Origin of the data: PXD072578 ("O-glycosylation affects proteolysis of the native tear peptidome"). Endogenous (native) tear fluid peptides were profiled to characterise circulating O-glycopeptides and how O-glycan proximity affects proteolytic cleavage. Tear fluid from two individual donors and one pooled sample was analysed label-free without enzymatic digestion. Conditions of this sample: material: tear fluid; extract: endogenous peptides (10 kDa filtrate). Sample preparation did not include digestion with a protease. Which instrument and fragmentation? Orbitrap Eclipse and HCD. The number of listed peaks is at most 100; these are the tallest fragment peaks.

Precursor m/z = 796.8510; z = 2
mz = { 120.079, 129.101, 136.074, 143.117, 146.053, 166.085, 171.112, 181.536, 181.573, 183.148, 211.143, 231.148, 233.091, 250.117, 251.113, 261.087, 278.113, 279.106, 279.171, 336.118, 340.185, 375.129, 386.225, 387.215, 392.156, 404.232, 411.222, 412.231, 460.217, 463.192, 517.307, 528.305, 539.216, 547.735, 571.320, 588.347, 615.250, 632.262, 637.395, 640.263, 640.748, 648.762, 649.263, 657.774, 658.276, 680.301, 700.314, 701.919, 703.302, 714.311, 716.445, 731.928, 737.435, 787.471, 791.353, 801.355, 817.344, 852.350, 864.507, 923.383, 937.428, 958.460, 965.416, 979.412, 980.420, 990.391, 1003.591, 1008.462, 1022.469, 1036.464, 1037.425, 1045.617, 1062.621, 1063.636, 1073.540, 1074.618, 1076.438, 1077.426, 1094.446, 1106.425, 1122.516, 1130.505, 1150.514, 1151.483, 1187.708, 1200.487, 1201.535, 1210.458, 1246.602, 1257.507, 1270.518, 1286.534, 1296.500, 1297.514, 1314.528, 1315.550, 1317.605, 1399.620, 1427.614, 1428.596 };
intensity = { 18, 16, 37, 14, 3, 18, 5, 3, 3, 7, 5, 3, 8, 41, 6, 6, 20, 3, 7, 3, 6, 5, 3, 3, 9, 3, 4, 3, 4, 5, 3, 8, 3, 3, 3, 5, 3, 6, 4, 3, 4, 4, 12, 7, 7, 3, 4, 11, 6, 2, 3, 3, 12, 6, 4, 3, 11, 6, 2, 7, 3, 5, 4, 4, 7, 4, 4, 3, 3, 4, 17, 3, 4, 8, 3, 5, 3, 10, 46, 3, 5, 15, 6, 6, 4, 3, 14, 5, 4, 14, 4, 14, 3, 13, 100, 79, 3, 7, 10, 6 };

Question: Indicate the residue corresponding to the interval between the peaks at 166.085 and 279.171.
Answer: Subtraction gives 113.086, which matches the residue mass of leucine or isoleucine (L/I) (113.084).

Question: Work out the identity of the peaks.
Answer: [(120.079, "immonium F"), (136.074, "immonium Y"), (143.117, "internal GI-CO"), (166.085, "y1"), (171.112, "internal GI"), (250.117, "a2"), (261.087, "b2-NH3"), (278.113, "b2"), (279.171, "y2"), (336.118, "internal DYG"), (375.129, "b3-NH3"), (392.156, "b3"), (460.217, "internal DRST"), (463.192, "b4"), (539.216, "b10-NH3(2+)"), (547.735, "b10(2+)"), (648.762, "b12-H2O(2+)"), (649.263, "b12-NH3(2+)"), (657.774, "b12(2+)"), (658.276, "b12(2+)+i"), (714.311, "b13(2+)"), (958.460, "y8"), (979.412, "b9"), (1076.438, "b10-H2O"), (1077.426, "b10-NH3"), (1094.446, "b10"), (1130.505, "y10"), (1201.535, "y11"), (1257.507, "b11"), (1286.534, "a12"), (1297.514, "b12-NH3"), (1314.528, "b12"), (1399.620, "a13"), (1427.614, "b13")]

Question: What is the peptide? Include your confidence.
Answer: NYNAGDRSTDYGIF - 99%

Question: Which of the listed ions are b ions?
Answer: b2, b3, b4, b9, b10, b11, b12 and b13.

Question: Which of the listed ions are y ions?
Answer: y1, y2, y8, y10 and y11.

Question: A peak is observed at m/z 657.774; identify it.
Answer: m/z 657.774 is b12(2+): the first 12 residues (NYNAGDRSTDYG), charge 2+.

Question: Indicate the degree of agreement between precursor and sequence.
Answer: -1.8 ppm, based on a calculated m/z of 796.8524.